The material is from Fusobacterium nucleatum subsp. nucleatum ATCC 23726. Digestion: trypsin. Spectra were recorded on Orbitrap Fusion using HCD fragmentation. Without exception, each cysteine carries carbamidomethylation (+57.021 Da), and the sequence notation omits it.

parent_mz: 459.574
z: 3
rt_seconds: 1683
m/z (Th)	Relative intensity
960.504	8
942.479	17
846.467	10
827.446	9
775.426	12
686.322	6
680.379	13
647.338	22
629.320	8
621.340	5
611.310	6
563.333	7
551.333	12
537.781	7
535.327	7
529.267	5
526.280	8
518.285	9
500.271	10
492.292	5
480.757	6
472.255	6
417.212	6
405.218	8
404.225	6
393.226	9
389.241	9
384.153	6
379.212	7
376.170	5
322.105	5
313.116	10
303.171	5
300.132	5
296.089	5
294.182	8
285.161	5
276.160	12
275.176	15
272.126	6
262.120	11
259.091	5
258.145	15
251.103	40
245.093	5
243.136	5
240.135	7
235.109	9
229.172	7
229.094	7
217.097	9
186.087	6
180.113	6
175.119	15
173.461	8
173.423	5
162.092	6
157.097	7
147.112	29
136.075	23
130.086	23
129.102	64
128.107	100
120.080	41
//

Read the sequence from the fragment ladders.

Precursor at m/z 459.574 and 3+, hence neutral mass 1375.700 Da.

Take water plus a proton (19.018) as the start and read the y series from the C-terminus:
y1 147.112: +128.094 = K
y2 276.160: +129.048 = E
y3 389.241: +113.081 = L/I
y4 518.285: +129.044 = E
y5 647.338: +129.053 = E
y6 775.426: +128.088 = K
y7 846.467: +71.041 = A
y8 960.504: +114.037 = N
Subtracting the last y ion from MH+: 416.20 = an unresolved gap

b-ion ladder, read starting at the N-terminus, from a single proton (1.007):
b 303.171: +302.164 = an unresolved gap
b 417.212: +114.041 = N

What the steps support is [302.164]NNAKEELEK; they leave the rest open. Mass does not tell L from I, so L stands for either.

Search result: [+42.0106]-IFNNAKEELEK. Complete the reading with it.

[+42.0106]-IF accounts for the 302.164 gap (calc. 302.163).
Calculated mass 1375.698 Da; observed 1375.700 Da.

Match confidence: 85%
Peaks accounted for: a1+ = 128.107 | y1-H2O+ = 129.102 | F immonium = 120.080 | y1+ = 147.112 | y1-NH3+ = 130.086 | y5+ = 647.338 | y8-H2O+ = 942.479 | y2-H2O+ = 258.145 | a2+ = 275.176 | y6+ = 775.426 | y2+ = 276.160 | internal FN = 262.120 | y4-H2O+ = 500.271 | y7+ = 846.467 | y3+ = 389.241 | y4+ = 518.285 | y5-H2O+ = 629.320 | y8+ = 960.504 | y9++ = 537.781 | internal NN = 229.094 | y6-H2O++ = 379.212 | y8++ = 480.757 | y10++ = 611.310 | b3+ = 417.212 | internal NA = 186.087 | internal NNA = 300.132 | y9-NH3++ = 529.267 | b2+ = 303.171 | internal EL = 243.136 | internal EE = 259.091 | b2-H2O+ = 285.161